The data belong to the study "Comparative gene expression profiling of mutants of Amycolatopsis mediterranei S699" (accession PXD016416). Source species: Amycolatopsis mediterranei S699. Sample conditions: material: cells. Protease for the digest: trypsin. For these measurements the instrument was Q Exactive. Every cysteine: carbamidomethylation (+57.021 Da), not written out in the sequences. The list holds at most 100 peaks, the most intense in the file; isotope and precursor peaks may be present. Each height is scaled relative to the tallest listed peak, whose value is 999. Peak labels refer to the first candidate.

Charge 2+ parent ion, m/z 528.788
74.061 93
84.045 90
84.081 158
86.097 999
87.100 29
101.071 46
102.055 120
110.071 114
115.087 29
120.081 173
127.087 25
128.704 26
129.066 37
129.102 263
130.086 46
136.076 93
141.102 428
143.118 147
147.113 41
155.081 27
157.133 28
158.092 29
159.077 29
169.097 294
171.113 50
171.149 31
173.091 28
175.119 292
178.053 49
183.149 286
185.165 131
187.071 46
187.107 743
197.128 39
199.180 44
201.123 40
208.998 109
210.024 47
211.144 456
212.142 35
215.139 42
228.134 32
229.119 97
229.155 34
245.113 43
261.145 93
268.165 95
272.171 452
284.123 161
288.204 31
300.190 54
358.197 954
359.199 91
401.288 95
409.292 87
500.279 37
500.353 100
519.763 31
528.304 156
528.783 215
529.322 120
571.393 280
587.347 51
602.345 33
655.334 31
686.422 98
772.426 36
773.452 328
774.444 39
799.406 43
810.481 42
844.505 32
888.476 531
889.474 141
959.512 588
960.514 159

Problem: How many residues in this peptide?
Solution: Peptide length = 10 residues.

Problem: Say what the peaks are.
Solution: 175.119 y1 +R, 288.204 y2 +L, 401.288 y3 +L, 500.353 y4 +V, 571.393 y5 +A, 686.422 y6 +D, 773.452 y7 +S, 888.476 y8 +D, 959.512 y9 +A, 169.097 b2 +PA, 284.123 b3 +D, 158.092 y1-NH3, 141.102 a2, 143.118 AV-CO internal, 159.077 AD-CO internal, 171.113 AV internal, 187.071 AD internal, 86.097 immonium L/I, 87.100 immonium L/I M+1, 889.474 y8 M+1, 960.514 y9 M+1

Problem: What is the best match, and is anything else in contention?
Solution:
1) PADSDAVLLR	99%

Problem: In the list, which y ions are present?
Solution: y1, y2, y3, y4, y5, y6, y7, y8 and y9.

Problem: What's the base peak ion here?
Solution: The peak at m/z 86.097 is the ion immonium L/I, which here means the immonium ion of leucine or isoleucine.

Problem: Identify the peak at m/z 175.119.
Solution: The peak at m/z 175.119 is assigned to y1, which represents the last residue (R), charge 1+.

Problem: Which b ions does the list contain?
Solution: b2 and b3.